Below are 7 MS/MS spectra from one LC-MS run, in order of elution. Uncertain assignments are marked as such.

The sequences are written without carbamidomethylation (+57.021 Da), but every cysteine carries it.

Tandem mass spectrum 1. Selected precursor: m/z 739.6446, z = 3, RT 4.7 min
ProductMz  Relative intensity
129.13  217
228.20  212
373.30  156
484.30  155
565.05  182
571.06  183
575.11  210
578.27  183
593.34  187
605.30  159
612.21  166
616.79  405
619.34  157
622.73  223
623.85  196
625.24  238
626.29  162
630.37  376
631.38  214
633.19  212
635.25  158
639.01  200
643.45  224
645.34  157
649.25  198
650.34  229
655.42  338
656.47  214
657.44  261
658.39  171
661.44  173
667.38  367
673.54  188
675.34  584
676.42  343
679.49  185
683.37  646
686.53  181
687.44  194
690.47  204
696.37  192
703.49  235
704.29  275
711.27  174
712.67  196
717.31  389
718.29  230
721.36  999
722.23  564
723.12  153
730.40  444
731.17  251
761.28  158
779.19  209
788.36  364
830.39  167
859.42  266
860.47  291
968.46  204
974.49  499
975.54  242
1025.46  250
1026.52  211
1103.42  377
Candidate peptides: none found

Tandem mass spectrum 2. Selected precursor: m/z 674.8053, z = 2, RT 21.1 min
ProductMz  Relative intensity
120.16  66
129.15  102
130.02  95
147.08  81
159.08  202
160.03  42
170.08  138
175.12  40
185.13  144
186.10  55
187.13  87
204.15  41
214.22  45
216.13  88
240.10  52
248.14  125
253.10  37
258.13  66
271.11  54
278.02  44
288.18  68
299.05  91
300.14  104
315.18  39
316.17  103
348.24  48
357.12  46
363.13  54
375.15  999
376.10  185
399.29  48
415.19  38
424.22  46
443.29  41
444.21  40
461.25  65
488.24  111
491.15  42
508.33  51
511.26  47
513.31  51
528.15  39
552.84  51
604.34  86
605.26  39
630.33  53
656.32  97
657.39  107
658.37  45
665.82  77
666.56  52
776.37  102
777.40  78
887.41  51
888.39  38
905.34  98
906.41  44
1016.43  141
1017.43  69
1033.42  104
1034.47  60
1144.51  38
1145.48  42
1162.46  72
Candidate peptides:
  WQ[Deamidated]QQ[Deamidated]GDLQDTK [0.80]
  WQ[Deamidated]QQGDLQ[Deamidated]DTK [0.10]
Localization is not certain.
Identified fragments (top candidate):
y1-H2O 129.15
y1 147.08
y2 248.14
a2 288.18
b2-NH3 299.05
b2 316.17
y3 363.13
y4 491.15
y5 604.34
y5 iso1 605.26
b5 630.33
prec-H2O^2 665.82
y7 776.37
y8-H2O 887.41
y8 905.34
y8 iso1 906.41
y9-NH3 1016.43
y9-NH3 iso1 1017.43
y9 1033.42
y9 iso1 1034.47
y10-H2O 1144.51
y10-NH3 1145.48
y10 1162.46

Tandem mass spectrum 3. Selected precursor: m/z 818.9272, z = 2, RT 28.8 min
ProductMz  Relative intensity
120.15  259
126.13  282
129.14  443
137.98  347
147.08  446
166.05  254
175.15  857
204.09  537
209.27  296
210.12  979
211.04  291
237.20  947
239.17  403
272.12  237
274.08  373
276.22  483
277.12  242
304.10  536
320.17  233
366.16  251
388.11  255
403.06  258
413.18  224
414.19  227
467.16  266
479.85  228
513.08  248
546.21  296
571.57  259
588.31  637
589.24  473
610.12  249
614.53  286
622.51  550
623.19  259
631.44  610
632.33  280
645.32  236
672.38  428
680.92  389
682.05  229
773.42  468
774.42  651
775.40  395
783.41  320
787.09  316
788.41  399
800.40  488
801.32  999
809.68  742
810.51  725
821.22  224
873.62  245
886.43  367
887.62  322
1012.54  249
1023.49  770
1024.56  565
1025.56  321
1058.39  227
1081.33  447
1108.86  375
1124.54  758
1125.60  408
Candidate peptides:
  FQ[Deamidated]VHTHLQVIEER [0.95]
Identified fragments:
y1 175.15
y2 304.10
b4 513.08
y4 546.21
y10^2 631.44
y5 645.32
y11^2 680.92
y6 773.42
prec-H2O^2 809.68
y7 886.43
y8 1023.49
y8 iso1 1024.56
y9 1124.54
y9 iso1 1125.60

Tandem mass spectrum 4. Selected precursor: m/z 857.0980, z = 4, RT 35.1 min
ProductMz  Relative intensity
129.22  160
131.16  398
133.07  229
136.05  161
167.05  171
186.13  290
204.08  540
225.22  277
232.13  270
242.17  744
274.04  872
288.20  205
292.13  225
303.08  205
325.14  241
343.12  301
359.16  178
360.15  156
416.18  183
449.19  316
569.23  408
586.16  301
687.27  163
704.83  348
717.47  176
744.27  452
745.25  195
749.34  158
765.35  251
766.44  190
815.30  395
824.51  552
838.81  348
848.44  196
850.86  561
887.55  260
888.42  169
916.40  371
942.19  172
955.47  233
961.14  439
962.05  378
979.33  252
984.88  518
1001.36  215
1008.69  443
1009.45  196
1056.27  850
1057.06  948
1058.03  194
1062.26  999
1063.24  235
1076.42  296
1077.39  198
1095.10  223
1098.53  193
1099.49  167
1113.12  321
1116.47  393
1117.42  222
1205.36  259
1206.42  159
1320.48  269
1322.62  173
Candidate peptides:
  IQCAAGYEQSEHN[Deamidated]VCQDIDECTAGTHNCR with an M+1 precursor [0.85]
Identified fragments:
immonium Y 136.05
b2 242.17
y3 449.19
y4-NH3 569.23
y4 586.16
y5 687.27
y12^2 717.47
y6 744.27
y7 815.30
y14^2 838.81
y8 916.40
y23^3 942.19
y24^3 961.14
y25^3 984.88
y26^3 1008.69
y9 1076.42
y9 iso1 1077.39
y10 1205.36
y10 iso1 1206.42
y11 1320.48

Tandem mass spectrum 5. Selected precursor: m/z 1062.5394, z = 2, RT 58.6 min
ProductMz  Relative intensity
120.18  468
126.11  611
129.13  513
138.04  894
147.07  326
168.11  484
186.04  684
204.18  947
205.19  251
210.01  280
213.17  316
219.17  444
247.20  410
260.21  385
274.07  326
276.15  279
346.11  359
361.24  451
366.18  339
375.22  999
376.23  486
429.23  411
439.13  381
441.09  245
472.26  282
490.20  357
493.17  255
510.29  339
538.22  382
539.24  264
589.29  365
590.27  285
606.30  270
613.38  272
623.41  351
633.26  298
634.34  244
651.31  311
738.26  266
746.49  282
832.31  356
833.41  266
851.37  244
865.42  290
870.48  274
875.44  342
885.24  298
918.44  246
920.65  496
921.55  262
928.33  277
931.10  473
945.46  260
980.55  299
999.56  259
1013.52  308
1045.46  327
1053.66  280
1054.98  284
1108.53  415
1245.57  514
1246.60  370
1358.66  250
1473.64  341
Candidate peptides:
  VFQYIDLHQDEFVQ[Deamidated]TLK [0.99]
Identified fragments:
immonium F 120.18
y1-H2O 129.13
y1 147.07
a2 219.17
b2 247.20
y2 260.21
y3 361.24
b3 375.22
y4-H2O 472.26
y4 490.20
a4 510.29
b4 538.22
y5 589.29
y10^2 623.41
b5-H2O 633.26
b5 651.31
a6 738.26
a7 851.37
y7 865.42
y14^2 875.44
y8 980.55
b8-NH3 999.56
prec-H2O^2 1053.66
y9 1108.53
y10 1245.57
y10 iso1 1246.60
y11 1358.66
y12 1473.64

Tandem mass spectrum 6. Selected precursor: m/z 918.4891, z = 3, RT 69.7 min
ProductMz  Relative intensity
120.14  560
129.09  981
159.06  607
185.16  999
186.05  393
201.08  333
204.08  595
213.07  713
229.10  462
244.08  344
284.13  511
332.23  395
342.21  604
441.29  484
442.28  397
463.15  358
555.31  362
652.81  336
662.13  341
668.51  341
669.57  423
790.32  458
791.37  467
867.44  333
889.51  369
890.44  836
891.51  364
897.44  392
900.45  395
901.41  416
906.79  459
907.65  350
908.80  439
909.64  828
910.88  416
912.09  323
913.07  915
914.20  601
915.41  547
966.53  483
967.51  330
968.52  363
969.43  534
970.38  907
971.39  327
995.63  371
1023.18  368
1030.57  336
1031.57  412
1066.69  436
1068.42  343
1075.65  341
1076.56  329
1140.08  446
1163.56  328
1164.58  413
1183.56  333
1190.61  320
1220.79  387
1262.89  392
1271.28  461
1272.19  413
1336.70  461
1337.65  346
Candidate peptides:
  VLTGNPRLDLQEINNWVQ[Deamidated]AQMKGK [0.45]
  VLTGNPRLDLQEINN[Deamidated]WVQAQMKGK [0.20]
  VLTGNPRLDLQEINNWVQAQ[Deamidated]MKGK [0.10]
  VLTGNPRLDLQEINNWVQAQMKGK with an M+1 precursor [0.10]
Identified fragments (top candidate):
y1-H2O 129.09
immonium W 159.06
a2 185.16
y2 204.08
b2 213.07
y3 332.23
y4 463.15
y7 791.37
y8 890.44
y8 iso1 891.51
b9 966.53
b9 iso1 967.51
y9 1076.56
y10 1190.61
y21^2 1220.79
y22^2 1271.28
b12 1336.70
b12 iso1 1337.65

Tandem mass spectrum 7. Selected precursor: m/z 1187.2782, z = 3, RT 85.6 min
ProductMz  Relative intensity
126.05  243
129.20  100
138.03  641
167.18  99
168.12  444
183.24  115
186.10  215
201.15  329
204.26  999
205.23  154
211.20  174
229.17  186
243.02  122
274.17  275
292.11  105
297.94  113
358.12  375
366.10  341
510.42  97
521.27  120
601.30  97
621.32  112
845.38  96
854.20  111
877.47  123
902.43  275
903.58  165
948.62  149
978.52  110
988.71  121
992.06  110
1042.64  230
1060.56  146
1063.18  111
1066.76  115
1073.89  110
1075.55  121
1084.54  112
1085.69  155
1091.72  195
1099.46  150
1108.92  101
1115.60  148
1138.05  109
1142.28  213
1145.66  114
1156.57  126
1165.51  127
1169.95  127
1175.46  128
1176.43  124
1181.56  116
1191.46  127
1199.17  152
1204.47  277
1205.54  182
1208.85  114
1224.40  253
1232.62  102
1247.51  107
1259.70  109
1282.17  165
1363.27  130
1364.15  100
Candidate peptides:
  SLPLFYIYDSYLTSPEAWAHLLTPNGPHSIR with an M+1 precursor [0.90]
Identified fragments:
b2 201.15
b3 297.94
y3-NH3 358.12
y8 877.47
y17^2 948.62
y9 978.52
y18^2 992.06
y19^2 1042.64
b18^2 1073.89
a9 1084.54
y10 1091.72
y20^2 1099.46
y11 1204.47
y11 iso1 1205.54
y22^2 1224.40
y24^2 1363.27

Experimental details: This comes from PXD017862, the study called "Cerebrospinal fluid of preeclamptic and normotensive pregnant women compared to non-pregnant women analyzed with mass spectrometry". The sample was obtained from Homo sapiens. The study asks whether pregnancy-related proteins in cerebrospinal fluid are associated with preeclampsia. CSF collected at spinal anesthesia from preeclamptic women, normotensive pregnant women and non-pregnant women was compared by label-free proteomics. Recorded for this sample: material: cerebrospinal fluid. Digested with trypsin. Spectra were acquired by HCD fragmentation; the instrument was Orbitrap Fusion Lumos. The fragment scans are low resolution (about ±0.5 m/z).